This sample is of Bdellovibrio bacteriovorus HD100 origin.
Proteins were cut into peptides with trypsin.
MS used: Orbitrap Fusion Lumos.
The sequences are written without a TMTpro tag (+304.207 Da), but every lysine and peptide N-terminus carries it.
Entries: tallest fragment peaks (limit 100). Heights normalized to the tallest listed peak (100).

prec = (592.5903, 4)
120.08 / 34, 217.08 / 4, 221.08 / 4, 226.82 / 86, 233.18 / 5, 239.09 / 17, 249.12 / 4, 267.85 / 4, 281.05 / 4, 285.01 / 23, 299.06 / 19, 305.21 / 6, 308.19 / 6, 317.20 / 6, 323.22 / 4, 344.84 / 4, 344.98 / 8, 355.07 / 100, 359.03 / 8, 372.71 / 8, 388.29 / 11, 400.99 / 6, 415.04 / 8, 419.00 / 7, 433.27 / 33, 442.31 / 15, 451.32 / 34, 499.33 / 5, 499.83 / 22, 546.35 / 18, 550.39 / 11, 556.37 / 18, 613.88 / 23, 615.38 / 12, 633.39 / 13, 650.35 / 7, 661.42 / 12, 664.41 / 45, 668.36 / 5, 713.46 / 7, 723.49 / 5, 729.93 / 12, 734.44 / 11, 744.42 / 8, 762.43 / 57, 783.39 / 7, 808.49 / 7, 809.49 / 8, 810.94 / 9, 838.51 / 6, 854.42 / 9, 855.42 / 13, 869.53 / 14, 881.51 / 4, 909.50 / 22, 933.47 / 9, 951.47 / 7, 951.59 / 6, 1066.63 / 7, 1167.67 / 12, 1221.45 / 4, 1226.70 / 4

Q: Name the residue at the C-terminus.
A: Lysine, symbol K.

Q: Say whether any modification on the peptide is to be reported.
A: No modification to report.

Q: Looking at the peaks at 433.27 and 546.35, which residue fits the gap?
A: That is a gap of 113.08, so it matches leucine or isoleucine (L/I) (residue mass 113.08).

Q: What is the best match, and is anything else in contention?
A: QLSEFMTDIDKK [99%]

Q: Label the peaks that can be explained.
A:
120.08 → F immonium
217.08 → SE internal
305.21 → cleaved tag
433.27 → b1
442.31 → y2^2+
451.32 → y1
499.83 → y3^2+
546.35 → b2
556.37 → y4^2+
613.88 → y5^2+
615.38 → b3-H2O
633.39 → b3
661.42 → IDK internal
664.41 → y6^2+
729.93 → y7^2+
734.44 → a4
744.42 → b4-H2O
762.43 → b4
881.51 → a5
909.50 → b5

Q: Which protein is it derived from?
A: UPF0337 protein Bd3330 (Bd3330, Q6MI44), residues 57 to 68.

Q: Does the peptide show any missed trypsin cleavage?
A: Cleavage did not occur after K11; the total is 1.

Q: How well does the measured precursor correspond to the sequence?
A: The m/z should be 592.5907 in theory, so the error is -0.7 ppm.

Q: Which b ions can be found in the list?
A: b1, b2, b3, b4 and b5.